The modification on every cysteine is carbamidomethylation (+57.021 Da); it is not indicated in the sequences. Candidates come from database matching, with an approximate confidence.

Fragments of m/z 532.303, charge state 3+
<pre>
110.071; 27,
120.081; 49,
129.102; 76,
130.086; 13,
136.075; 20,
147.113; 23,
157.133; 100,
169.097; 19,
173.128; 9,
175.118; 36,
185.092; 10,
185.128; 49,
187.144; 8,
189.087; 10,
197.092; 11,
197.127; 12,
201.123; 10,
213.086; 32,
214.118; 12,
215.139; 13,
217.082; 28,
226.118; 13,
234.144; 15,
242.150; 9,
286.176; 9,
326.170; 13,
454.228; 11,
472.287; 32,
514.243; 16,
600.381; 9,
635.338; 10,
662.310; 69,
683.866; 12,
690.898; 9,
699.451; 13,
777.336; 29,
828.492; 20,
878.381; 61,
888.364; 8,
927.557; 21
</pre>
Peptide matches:
#1 VNPDLQVEVKPSIR isolated at M+1 | probable
Formula: C70H120N20O22 | Calculated mass: 1592.8886 Da | Explained intensity: 17% | Organism: Homo sapiens | Order taken from the database: V1-N2, P3-Q6, P11-I13
Assigned peaks: y1+ 175.118, y4+ 472.287, y8+ 927.557, y7+ 828.492, y6+ 699.451, b2+ 214.118, b2-NH3+ 197.092, y5+ 600.381, y12++ 690.898

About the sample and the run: Derived from Homo sapiens. Recorded for this sample: clinical group: rheumatoid arthritis; material: CD8+ T cells; treatment: tocilizumab; time: 4 months; method: LC-MS/MS Q Exactive. Digest: trypsin. Fragmented using HCD.